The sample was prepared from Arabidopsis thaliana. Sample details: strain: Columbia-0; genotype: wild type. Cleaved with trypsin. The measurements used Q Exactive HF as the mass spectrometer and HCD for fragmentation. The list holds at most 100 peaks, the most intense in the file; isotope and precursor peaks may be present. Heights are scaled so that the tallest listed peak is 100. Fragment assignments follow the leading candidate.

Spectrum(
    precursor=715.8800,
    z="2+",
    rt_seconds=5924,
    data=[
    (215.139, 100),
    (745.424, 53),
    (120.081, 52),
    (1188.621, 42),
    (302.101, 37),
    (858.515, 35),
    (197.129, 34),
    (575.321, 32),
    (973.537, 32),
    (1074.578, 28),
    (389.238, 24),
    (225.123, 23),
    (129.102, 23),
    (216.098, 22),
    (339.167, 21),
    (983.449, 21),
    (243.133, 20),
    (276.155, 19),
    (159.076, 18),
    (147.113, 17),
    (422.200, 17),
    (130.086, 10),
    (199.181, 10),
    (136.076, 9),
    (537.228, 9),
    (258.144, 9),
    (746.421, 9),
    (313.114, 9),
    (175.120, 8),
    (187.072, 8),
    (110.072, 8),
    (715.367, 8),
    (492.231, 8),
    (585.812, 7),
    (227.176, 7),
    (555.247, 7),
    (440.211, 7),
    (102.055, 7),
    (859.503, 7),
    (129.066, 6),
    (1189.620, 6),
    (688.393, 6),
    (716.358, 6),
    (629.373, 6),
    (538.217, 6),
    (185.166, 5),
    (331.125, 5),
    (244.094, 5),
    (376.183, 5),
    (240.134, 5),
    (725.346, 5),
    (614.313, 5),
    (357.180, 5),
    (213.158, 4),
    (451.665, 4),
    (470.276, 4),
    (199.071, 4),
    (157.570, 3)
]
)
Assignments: {"147.113": "y1", "276.155": "y2", "389.238": "y3", "575.321": "y4", "688.393": "y5", "745.424": "y6", "858.515": "y7", "973.537": "y8", "1074.578": "y9", "1188.621": "y10", "243.133": "b2", "357.180": "b3", "129.102": "y1-H2O", "130.086": "y1-NH3", "258.144": "y2-H2O", "585.812": "y10-H2O++", "225.123": "b2-H2O", "339.167": "b3-H2O", "440.211": "b4-H2O", "555.247": "b5-H2O", "725.346": "b7-H2O", "102.055": "a1", "215.139": "a2", "216.098": "int(NT)", "313.114": "int(NTD-H2O)", "331.125": "int(NTD)", "470.276": "int(LGLW)", "746.421": "y6 isotope", "1189.620": "y10 isotope"}
Suggested sequence: EINTDLGLWLEK
Estimated confidence: almost certain, 99%
Modified residues: none; Elemental formula: C65H103N15O21; Precursor mass error: +0.1 ppm; Measured neutral mass: 1429.745 Da; Order taken from the database: E1-I2